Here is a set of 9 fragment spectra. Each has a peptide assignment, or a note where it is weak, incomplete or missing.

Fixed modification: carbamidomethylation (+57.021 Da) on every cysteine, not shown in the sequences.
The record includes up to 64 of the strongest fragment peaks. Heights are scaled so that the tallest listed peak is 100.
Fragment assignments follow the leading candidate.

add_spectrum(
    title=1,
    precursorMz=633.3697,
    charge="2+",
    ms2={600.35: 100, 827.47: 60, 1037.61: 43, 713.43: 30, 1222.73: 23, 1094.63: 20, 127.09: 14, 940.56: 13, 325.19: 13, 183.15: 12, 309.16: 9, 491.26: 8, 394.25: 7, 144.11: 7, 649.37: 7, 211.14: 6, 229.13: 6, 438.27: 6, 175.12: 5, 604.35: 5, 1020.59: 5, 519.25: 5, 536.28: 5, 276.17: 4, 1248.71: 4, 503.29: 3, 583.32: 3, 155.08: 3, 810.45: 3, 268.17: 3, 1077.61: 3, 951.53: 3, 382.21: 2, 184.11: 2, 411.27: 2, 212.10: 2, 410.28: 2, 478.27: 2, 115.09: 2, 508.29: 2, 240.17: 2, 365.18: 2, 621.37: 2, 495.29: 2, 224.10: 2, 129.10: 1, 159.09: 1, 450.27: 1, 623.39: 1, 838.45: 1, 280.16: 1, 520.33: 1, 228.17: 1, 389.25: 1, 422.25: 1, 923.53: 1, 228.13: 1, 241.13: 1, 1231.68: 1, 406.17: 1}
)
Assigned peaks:
175.12  y1 +R
276.17  y2 +T
389.25  y3 +L
503.29  y4 +N
600.35  y5 +P
713.43  y6 +L
827.47  y7 +N
940.56  y8 +L
1037.61  y9 +P
1094.63  y10 +G
229.13  b2 +(carb)-KG
583.32  y5-NH3
810.45  y7-NH3
923.53  y8-NH3
1020.59  y9-NH3
1077.61  y10-NH3
212.10  b2-NH3
309.16  b3-NH3
536.28  b5-NH3
649.37  b6-NH3
325.19  b6-NH3(2+)
144.11  a1
127.09  int GP-CO
155.08  int GP
183.15  int PL-CO
211.14  int PL
228.13  int LN
268.17  int GPL
382.21  int GPLN
438.27  int PLNL
Ranking:
1. (carb)-KGPLNLPNLTR [tentative]
2. K(carb)GPLNLPNLTR [tentative]
Source protein: Phosphopentomutase (deoB, A0A7H8U978)

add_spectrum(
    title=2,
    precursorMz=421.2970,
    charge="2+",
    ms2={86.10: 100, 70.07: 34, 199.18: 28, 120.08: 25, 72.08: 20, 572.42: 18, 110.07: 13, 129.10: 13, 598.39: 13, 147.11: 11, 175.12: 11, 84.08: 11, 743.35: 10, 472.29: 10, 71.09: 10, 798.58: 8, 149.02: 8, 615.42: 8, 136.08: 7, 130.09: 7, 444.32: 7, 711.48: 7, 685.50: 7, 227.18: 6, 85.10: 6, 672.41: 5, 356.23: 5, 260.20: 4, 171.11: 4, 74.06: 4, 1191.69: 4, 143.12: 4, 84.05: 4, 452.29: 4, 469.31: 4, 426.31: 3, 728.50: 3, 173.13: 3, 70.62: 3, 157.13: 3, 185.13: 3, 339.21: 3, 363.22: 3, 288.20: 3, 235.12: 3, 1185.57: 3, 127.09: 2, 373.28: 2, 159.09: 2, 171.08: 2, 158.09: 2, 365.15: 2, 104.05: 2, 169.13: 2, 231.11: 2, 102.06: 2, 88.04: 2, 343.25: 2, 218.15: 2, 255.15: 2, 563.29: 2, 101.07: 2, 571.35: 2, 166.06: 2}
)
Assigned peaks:
147.11  y1 +K
260.20  y2 +I
373.28  y3 +I
444.32  y4 +A
615.42  y5 +K(carb)
728.50  y6 +L
227.18  b2 +LL
469.31  b4 +K(carb)A
129.10  y1-H2O
130.09  y1-NH3
426.31  y4-H2O
598.39  y5-NH3
711.48  y6-NH3
452.29  b4-NH3
199.18  a2
157.13  int AI-CO
185.13  int AI
356.23  int LK(carb)A
84.08  immonium K-NH3
86.10  immonium L/I
Ranking:
1. LLK(carb)AIIK [fair]

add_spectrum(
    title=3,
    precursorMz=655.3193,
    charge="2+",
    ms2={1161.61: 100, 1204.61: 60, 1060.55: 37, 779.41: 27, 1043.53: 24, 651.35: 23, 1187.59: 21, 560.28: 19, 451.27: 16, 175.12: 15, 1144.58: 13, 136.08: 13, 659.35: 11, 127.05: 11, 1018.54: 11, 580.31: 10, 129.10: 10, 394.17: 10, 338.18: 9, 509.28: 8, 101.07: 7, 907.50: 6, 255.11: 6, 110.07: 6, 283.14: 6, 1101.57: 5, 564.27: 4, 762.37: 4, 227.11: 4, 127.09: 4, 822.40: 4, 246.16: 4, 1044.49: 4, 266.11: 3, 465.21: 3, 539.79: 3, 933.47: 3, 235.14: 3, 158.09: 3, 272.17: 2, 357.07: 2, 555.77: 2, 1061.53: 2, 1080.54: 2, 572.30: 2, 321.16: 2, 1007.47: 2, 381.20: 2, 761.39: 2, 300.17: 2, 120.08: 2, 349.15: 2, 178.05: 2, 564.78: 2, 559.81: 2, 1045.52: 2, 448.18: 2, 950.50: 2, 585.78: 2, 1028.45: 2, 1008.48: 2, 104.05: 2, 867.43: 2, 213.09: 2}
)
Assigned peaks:
175.12  y1 +R
338.18  y2 +Y
509.28  y3 +K(carb)
580.31  y4 +A
1061.53  y8
158.09  y1-NH3
321.16  y2-NH3
1144.58  y9-H2O
349.15  a3
101.07  immonium Q
104.05  immonium M
136.08  immonium Y
Ranking:
1. M(ox)TQQPQAK(carb)YR [tentative]

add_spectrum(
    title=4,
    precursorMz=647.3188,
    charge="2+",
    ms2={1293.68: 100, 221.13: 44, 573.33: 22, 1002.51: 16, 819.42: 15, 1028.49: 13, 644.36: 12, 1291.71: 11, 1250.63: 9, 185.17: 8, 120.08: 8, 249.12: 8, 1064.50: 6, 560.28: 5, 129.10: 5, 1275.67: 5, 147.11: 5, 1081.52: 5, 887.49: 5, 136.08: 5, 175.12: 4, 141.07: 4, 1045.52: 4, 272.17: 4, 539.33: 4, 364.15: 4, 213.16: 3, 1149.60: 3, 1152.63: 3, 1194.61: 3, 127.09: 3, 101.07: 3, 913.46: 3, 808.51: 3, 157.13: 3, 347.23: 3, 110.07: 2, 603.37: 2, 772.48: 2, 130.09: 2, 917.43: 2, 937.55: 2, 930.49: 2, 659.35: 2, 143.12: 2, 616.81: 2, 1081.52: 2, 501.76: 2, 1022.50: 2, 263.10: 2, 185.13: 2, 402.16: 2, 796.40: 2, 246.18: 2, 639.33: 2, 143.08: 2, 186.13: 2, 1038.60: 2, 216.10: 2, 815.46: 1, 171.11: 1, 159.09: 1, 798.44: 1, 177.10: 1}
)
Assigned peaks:
147.11  y1 +K
246.18  y2 +V
347.23  y3 +T
573.33  y5 +PE
644.36  y6 +A
815.46  y7 +K(carb)
930.49  y8 +D
1045.52  y9 +D
249.12  b2 +TF
364.15  b3 +D
129.10  y1-H2O
130.09  y1-NH3
798.44  y7-NH3
913.46  y8-NH3
1028.49  y9-NH3
221.13  a2
402.16  int DDK(carb)
120.08  immonium F
Ranking:
1. TFDDK(carb)APETVK [good]
Calculated monoisotopic mass: 1292.6248 Da | Precursor mass error: -1.4 ppm | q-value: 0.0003

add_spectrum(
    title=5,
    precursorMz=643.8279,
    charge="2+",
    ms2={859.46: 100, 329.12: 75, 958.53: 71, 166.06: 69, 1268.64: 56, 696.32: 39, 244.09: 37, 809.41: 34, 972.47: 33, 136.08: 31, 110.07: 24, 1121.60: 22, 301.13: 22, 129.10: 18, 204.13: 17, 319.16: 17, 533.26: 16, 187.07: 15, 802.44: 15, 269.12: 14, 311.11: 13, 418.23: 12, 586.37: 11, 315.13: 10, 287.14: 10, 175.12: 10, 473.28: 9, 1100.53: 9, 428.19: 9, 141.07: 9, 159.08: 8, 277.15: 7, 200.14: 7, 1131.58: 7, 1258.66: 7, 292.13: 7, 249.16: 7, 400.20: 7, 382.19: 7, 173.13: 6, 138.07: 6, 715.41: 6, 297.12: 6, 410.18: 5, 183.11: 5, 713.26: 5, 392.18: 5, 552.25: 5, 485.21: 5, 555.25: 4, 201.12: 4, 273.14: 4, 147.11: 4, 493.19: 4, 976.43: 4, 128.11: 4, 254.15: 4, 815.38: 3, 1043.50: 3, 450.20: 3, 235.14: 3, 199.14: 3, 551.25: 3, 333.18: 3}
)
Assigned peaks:
175.12  y1 +R
473.28  y4 +GQL
586.37  y5 +I
715.41  y6 +E
802.44  y7 +S
859.46  y8 +G
958.53  y9 +V
1121.60  y10 +Y
166.06  b1 +(fo)-H
329.12  b2 +Y
428.19  b3 +V
485.21  b4 +G
311.11  b2-H2O
410.18  b3-H2O
138.07  a1
301.13  a2
400.20  a3
110.07  immonium H
136.08  immonium Y
Ranking:
1. (fo)-HYVGSEIGQLR [good]
Calculated monoisotopic mass: 1285.6415 Da | Precursor mass error: -0.2 ppm | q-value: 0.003

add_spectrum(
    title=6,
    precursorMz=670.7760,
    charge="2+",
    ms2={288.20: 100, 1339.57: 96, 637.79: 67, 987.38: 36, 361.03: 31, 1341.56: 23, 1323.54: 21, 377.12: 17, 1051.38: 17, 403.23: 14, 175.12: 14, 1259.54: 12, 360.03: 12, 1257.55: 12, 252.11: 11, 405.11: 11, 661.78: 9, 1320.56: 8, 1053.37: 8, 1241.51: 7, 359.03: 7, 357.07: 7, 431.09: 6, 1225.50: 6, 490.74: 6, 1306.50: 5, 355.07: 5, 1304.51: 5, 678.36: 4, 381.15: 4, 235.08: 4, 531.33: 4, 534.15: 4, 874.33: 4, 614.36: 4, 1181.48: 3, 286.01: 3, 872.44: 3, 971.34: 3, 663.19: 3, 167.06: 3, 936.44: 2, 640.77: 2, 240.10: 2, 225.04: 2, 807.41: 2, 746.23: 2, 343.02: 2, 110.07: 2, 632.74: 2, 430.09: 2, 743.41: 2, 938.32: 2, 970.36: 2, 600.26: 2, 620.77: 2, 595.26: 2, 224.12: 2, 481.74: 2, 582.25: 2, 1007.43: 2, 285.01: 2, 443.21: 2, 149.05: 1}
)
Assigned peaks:
175.12  y1 +R
288.20  y2 +L
403.23  y3 +D
531.33  y4 +K
678.36  y5 +M(ox)
807.41  y6 +E
936.44  y7 +E
252.11  b2 +NH
405.11  b3 +E(al)
534.15  b4 +E
663.19  b5 +E
938.32  b7 +M(ox)K
1053.37  b8 +D
614.36  y5-CH4SO
743.41  y6-CH4SO
235.08  b2-NH3
746.23  b6-CH4SO
874.33  b7-CH4SO
224.12  a2
377.12  a3
661.78  p-H2O(2+)
110.07  immonium H
Ranking:
1. NHEEEM(ox)KDLR and an aluminium ion in place of three protons (+23.958 Da), position not fixed by the fragments [good]
Source protein: Keratin, type I cytoskeletal 10 (KRT10, P13645)

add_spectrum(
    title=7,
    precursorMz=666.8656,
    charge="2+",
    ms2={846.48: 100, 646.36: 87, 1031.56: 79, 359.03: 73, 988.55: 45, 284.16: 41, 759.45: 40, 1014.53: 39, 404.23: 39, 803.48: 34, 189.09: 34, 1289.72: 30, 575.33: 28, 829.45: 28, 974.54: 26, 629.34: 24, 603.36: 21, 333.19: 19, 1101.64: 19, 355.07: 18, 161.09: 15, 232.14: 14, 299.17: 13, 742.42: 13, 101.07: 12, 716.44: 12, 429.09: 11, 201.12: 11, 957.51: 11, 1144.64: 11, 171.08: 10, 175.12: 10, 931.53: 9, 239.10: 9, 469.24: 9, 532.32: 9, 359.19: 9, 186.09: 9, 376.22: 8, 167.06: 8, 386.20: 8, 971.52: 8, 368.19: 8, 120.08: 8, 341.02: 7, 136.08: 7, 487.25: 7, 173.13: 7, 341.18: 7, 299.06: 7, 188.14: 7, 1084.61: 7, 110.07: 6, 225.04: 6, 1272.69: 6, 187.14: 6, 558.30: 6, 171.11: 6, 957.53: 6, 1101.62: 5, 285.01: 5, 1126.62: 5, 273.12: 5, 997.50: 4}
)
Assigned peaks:
175.12  y1 +R
232.14  y2 +G
333.19  y3 +T
404.23  y4 +A
575.33  y5 +K(carb)
646.36  y6 +A
759.45  y7 +I
846.48  y8 +S
974.54  y9 +Q
1031.56  y10 +G
1144.64  y11 +L
189.09  b2 +TS
359.19  b4 +LG
487.25  b5 +Q
558.30  y5-NH3
629.34  y6-NH3
742.42  y7-NH3
829.45  y8-NH3
957.51  y9-NH3
1014.53  y10-NH3
171.08  b2-H2O
284.16  b3-H2O
341.18  b4-H2O
469.24  b5-H2O
161.09  a2
171.11  int LG
173.13  int SL-CO
186.09  int GQ
201.12  int SL
273.12  int GQS
299.17  int LGQ
386.20  int SLGQ
101.07  immonium Q
Ranking:
1. TSLGQSIAK(carb)ATGR [good]
Calculated monoisotopic mass: 1331.7157 Da | Precursor mass error: +0.7 ppm | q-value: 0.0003

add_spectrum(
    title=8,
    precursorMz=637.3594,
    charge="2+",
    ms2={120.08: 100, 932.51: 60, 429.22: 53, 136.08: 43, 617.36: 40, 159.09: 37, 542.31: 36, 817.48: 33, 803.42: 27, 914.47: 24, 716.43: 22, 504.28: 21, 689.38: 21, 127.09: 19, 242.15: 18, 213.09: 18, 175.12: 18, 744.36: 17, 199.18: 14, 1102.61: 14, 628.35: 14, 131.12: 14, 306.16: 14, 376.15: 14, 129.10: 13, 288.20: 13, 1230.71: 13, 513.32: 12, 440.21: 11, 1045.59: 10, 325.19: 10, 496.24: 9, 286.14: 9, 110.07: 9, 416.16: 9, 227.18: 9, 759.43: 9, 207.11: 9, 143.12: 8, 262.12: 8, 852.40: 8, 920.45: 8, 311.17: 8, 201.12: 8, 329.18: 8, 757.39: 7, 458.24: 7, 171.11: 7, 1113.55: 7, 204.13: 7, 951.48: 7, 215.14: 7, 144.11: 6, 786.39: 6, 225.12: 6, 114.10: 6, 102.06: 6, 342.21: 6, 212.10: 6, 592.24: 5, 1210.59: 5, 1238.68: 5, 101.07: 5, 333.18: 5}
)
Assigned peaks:
175.12  y1 +R
288.20  y2 +L
504.28  y4 +SE
617.36  y5 +L
716.43  y6 +V
817.48  y7 +T
932.51  y8 +D
1045.59  y9 +I
1102.61  y10 +G
342.21  b3 +K(carb)GI
329.18  b6(2+) +DTV
458.24  y8-NH3(2+)
212.10  b2-NH3
325.19  b3-NH3
440.21  b4-NH3
144.11  a1
286.14  int GID
102.06  immonium E
Ranking:
1. K(carb)GIDTVLSELR [tentative]
2. (carb)-KGIDTVLSELR [speculative]
Source protein: Large ribosomal subunit protein bL28 (rpmB, A0A094ZZS5)

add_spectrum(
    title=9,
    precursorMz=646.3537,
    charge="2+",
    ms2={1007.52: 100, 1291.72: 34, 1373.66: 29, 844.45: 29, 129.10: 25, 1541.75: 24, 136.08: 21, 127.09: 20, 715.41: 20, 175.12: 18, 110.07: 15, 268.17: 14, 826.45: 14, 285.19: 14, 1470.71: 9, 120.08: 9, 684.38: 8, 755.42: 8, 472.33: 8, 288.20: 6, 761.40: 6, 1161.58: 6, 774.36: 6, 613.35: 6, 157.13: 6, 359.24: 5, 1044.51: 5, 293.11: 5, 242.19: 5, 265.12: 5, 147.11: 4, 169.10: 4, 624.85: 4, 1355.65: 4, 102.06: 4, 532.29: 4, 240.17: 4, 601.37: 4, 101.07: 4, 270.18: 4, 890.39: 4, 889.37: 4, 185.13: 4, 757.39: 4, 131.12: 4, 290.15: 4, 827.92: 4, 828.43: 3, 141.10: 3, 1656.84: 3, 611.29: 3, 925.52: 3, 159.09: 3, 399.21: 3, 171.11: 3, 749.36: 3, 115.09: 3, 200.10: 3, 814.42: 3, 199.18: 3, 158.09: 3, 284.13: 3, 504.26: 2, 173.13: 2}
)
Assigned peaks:
175.12  y1 +R
288.20  y2 +L
359.24  y3 +A
472.33  y4 +L
601.37  y5 +E
715.41  y6 +N
844.45  y7 +E
1007.52  y8 +Y
504.26  y8(2+)
285.19  b2 +LK(carb)
158.09  y1-NH3
1161.58  y9-NH3
268.17  b2-NH3
157.13  int LA-CO
185.13  int LA
265.12  int YE-CO
293.11  int YE
102.06  immonium E
136.08  immonium Y
Ranking:
1. LK(carb)YENELALR [good]
Calculated monoisotopic mass: 1290.6932 Da | Precursor mass error: -0.3 ppm

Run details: The biological source of the sample is Enterobacter cloacae. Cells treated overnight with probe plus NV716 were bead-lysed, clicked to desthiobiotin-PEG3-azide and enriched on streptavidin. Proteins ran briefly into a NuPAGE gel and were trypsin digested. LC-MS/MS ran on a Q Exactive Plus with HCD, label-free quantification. The proteins underwent trypsin digestion. Mass spectrometer: Q Exactive Plus. Note that fragments of known charge are reported as if singly charged.